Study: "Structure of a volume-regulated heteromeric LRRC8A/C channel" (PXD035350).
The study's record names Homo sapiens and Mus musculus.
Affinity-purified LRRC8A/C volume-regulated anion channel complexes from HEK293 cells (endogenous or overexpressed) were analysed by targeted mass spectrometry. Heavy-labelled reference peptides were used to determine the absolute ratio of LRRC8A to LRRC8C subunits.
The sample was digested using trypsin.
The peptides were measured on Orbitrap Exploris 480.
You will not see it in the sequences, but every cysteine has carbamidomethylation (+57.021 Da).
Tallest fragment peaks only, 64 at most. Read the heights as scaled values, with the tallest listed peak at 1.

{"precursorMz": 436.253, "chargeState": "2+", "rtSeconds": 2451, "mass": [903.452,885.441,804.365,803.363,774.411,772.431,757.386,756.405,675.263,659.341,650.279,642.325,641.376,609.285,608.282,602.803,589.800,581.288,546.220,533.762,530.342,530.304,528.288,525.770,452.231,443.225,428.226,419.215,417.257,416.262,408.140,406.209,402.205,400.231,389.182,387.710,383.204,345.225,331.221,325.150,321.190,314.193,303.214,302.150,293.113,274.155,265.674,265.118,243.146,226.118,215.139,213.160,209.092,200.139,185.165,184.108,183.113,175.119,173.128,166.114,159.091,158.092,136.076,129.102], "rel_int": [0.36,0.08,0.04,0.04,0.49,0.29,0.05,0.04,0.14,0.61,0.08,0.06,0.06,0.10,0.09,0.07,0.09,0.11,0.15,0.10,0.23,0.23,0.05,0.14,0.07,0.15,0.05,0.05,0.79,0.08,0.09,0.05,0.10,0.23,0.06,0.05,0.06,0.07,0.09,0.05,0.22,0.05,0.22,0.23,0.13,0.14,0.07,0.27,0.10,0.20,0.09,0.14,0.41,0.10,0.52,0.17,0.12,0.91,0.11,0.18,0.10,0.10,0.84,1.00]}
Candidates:
* VLENAGLR | secure
Mods: none
Chemical formula: C37H66N12O12
Monoisotopic mass: 870.4923 Da
Observed mass: 870.491 Da
Termini: one end was not made by the enzyme
Peak identities: y1 175.119, y3 345.225, y4 416.262, y5 530.304, y6 659.341, y7 772.431, b2 213.160, y1-NH3 158.092, y6-NH3 642.325, a2 185.165